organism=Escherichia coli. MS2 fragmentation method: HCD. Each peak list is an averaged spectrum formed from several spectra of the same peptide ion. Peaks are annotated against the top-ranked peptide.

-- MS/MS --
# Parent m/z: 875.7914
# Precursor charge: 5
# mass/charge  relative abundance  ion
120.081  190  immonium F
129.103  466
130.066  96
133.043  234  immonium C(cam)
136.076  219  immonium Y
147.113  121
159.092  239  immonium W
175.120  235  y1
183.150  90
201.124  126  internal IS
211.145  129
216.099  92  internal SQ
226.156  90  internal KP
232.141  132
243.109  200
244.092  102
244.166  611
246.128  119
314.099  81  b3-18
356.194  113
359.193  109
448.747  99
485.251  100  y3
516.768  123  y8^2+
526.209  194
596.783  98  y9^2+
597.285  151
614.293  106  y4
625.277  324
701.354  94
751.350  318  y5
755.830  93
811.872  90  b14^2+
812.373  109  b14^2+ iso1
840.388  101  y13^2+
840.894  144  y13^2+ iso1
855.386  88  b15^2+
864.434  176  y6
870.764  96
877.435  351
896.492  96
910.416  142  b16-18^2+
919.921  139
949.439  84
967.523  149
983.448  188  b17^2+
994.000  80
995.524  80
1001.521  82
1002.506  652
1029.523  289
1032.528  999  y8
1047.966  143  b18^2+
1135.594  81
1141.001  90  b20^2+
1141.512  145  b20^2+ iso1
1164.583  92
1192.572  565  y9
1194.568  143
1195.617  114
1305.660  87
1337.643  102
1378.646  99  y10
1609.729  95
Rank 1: DSEGNPTMKPHWEISQQEADAC[Carbamidomethyl]LAATEWC[Carbamidomethyl]PAIHEYFR, probable, 90%
Calculated monoisotopic mass: 4373.9205 Da
Bonds covered: 14 of 36